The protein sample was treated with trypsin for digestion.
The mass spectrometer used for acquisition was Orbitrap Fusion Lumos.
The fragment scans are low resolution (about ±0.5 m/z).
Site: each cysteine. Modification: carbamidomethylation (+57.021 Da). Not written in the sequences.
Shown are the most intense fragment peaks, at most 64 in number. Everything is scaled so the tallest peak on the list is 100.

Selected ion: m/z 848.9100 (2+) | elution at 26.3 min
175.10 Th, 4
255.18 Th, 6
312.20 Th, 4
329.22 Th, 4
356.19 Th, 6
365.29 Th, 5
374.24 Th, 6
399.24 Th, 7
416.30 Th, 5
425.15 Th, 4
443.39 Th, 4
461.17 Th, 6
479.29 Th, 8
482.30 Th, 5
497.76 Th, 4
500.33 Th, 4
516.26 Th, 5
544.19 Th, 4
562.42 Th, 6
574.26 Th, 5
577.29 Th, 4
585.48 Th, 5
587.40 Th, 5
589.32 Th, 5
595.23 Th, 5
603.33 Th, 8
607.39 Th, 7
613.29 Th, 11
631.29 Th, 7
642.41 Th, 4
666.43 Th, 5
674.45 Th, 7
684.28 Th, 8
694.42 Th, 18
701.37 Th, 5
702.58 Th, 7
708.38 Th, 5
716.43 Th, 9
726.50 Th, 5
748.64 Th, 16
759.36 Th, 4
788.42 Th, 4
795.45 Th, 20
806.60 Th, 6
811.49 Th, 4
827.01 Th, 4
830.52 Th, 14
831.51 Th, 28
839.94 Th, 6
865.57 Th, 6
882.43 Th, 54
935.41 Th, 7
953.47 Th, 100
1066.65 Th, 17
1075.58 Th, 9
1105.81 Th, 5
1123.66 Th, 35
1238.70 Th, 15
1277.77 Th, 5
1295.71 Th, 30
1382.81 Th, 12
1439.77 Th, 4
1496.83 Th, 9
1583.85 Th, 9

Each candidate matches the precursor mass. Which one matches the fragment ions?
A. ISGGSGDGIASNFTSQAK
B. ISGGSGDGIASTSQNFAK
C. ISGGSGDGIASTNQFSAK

The answer is B, ISGGSGDGIASTSQNFAK. Ion matches (b and y): 15 for A, 19 for B and 16 for C.

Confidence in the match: 0.99
Fragment annotation: 953.47 (y9), 882.43 (y8), 1123.66 (y11), 1295.71 (y13), 795.45 (y7), 694.42 (y6), 1066.65 (y10), 1238.70 (y12), 1382.81 (y14), 613.29 (b8-H2O), 1496.83 (y16), 716.43 (a9), 1583.85 (y17), 479.29 (y4), 603.33 (a8), 631.29 (b8), 607.39 (y5), 839.94 (precursor-H2O 2+), 562.42 (y11 2+), 865.57 (y8-NH3), 374.24 (a5), 1277.77 (y13-H2O), 574.26 (b7), 589.32 (y5-H2O), 365.29 (y3), 726.50 (b9-H2O), 1439.77 (y15)